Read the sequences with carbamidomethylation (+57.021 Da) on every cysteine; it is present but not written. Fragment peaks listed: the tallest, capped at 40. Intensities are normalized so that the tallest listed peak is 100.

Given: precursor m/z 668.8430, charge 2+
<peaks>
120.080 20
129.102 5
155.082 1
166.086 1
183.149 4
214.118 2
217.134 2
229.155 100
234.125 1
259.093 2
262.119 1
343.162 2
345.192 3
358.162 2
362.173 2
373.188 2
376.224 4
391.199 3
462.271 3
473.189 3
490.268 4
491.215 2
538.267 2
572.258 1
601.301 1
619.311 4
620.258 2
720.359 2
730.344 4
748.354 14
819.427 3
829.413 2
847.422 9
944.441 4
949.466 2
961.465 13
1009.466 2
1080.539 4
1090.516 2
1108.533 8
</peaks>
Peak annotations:
229.155  y2 +PL
376.224  y3 +F
391.199  b3 +KFD
490.268  b4 +V
619.311  b5 +E
748.354  b6 +E
847.422  b7 +V
961.465  b8 +N
1108.533  b9 +F
373.188  b3-H2O
601.301  b5-H2O
730.344  b6-H2O
829.413  b7-H2O
944.441  b8-NH3
1090.516  b9-H2O
462.271  a4
720.359  a6
819.427  a7
1080.539  a9
214.118  internal-VN
234.125  internal-NF-CO
259.093  internal-EE
262.119  internal-NF
343.162  internal-EVN
358.162  internal-VEE
362.173  internal-FDV
473.189  internal-DVEE
491.215  internal-FDVE
120.080  immonium F
Likeliest peptide: KFDVEEVNFPL 0.99
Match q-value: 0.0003
From protein: Sodium/potassium-transporting ATPase subunit alpha (eat-6, Q27461)
Taxon: Caenorhabditis elegans
Measured neutral mass: 1335.671 Da
Order taken from the database: K1-D3, P10-L11

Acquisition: This sample is of Caenorhabditis elegans origin. Experimental condition: strain: syp-4::ha(ie29); gfp::cosa-1(meIs8); genotype: HA-tagged SYP-4, GFP-tagged COSA-1; material: meiotic nuclei from germline; time: young adult (48 hours after L1); medium: peptone-enriched nematode growth medium with E. coli OP50; treatment: bait: anti-HA antibody (SYP-4::HA); extract: anti-HA immunoprecipitation, in-gel digestion. The digest was prepared with chymotrypsin.